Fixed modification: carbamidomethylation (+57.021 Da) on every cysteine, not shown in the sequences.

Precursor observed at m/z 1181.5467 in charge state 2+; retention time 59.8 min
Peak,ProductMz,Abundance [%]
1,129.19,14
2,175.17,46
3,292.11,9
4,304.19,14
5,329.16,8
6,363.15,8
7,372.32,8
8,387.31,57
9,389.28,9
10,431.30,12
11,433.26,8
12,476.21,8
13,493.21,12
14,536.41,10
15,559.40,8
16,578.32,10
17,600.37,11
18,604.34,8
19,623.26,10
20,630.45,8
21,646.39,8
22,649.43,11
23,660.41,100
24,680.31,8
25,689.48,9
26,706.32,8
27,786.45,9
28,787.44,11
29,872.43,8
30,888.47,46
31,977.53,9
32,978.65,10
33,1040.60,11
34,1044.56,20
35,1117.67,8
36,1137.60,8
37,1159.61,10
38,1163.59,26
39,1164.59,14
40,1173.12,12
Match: RVFNELIGDDEADTPQEEER
Posterior probability: 0.99
Mods: none; Formula: C98H152N28O40; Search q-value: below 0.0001
Fragment assignments: 175.17 (y1) | 888.47 (y7) | 1044.56 (b9) | 129.19 (a1) | 304.19 (y2) | 787.44 (y6) | 1159.61 (b10) | 872.43 (b7) | 433.26 (y3) | 680.31 (b12^2+) | 646.39 (b5)

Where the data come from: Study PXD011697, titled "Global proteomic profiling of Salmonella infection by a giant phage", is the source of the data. In terms of species, the sample is from Salmonella phage SPN3US. Experimental condition: material: cells; medium: M9CA medium with glucose. The proteins had been digested by trypsin. The instrument was Orbitrap Fusion Lumos. Low-resolution MS/MS; allow 0.5 m/z on fragment masses.